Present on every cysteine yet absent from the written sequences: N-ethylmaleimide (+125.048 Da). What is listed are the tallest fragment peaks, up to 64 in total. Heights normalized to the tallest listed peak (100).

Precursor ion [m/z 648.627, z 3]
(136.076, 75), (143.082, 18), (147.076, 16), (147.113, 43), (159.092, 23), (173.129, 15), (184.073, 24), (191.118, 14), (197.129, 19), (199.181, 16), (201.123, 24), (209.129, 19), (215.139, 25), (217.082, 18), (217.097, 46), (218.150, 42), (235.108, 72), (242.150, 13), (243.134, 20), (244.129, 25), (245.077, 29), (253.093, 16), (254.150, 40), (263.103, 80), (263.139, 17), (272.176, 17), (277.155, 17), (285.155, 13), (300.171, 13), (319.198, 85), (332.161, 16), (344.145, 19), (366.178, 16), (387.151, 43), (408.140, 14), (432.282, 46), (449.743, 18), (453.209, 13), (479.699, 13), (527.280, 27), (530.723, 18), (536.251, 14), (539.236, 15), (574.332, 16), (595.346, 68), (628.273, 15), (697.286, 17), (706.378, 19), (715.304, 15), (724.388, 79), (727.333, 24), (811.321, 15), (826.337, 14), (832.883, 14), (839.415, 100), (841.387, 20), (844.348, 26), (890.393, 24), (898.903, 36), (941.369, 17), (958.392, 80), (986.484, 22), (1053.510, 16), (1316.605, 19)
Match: FDLDHSENFDEYLTAK
Certainty: 99%
Other candidates: none close
Elemental formula: C87H122N20O31 | Calculated mass: 1942.8585 Da | Matched intensity: 68% | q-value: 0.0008 | Observed mass: 1942.859 Da | Residues whose order the peaks leave open: L3-D4
Marked peaks:
(136.076, 75) <Y immonium>, (143.082, 18) <unknown>, (147.076, 16) <unknown>, (147.113, 43) <y1+>, (159.092, 23) <unknown>, (173.129, 15) <unknown>, (184.073, 24) <unknown>, (191.118, 14) <unknown>, (197.129, 19) <internal LT-H2O>, (199.181, 16) <unknown>, (201.123, 24) <y2-NH3+>, (209.129, 19) <unknown>, (215.139, 25) <internal LT>, (217.082, 18) <internal SE>, (217.097, 46) <unknown>, (218.150, 42) <y2+>, (235.108, 72) <a2+>, (242.150, 13) <unknown>, (243.134, 20) <unknown>, (244.129, 25) <unknown>, (245.077, 29) <internal DE>, (253.093, 16) <internal DH>, (254.150, 40) <unknown>, (263.103, 80) <b2+>, (263.139, 17) <unknown>, (272.176, 17) <unknown>, (277.155, 17) <internal YL>, (285.155, 13) <unknown>, (300.171, 13) <unknown>, (319.198, 85) <y3+>, (332.161, 16) <unknown>, (344.145, 19) <internal DLD>, (366.178, 16) <internal LDH>, (387.151, 43) <unknown>, (408.140, 14) <internal DEY>, (432.282, 46) <y4+>, (449.743, 18) <unknown>, (453.209, 13) <internal LDHS>, (479.699, 13) <b8++>, (527.280, 27) <unknown>, (530.723, 18) <unknown>, (536.251, 14) <unknown>, (539.236, 15) <unknown>, (574.332, 16) <unknown>, (595.346, 68) <y5+>, (628.273, 15) <b5+>, (697.286, 17) <unknown>, (706.378, 19) <y6-H2O+>, (715.304, 15) <b6+>, (724.388, 79) <y6+>, (727.333, 24) <y12++>, (811.321, 15) <unknown>, (826.337, 14) <b7-H2O+>, (832.883, 14) <y14-NH3++>, (839.415, 100) <y7+>, (841.387, 20) <y14++>, (844.348, 26) <b7+>, (890.393, 24) <unknown>, (898.903, 36) <y15++>, (941.369, 17) <b8-NH3+>, (958.392, 80) <b8+>, (986.484, 22) <y8+>, (1053.510, 16) <unknown>, (1316.605, 19) <y11+>

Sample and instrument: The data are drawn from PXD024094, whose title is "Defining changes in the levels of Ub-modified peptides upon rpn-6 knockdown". The origin of the sample is Caenorhabditis elegans. Study of how proteasome loss changes ubiquitinated peptides in young adult Caenorhabditis elegans. Day-5 adult worms were fed control vector RNAi or rpn-6 RNAi, and diGly-modified peptides were enriched and quantified label-free. Conditions of this sample: material: whole worms; genotype: wild type; time: day 5 of adulthood; extract: diGly (K-ε-GG) peptide enrichment; treatment: vector RNAi (control). Digestion: trypsin. Instrument: Q Exactive HF; fragmentation: HCD.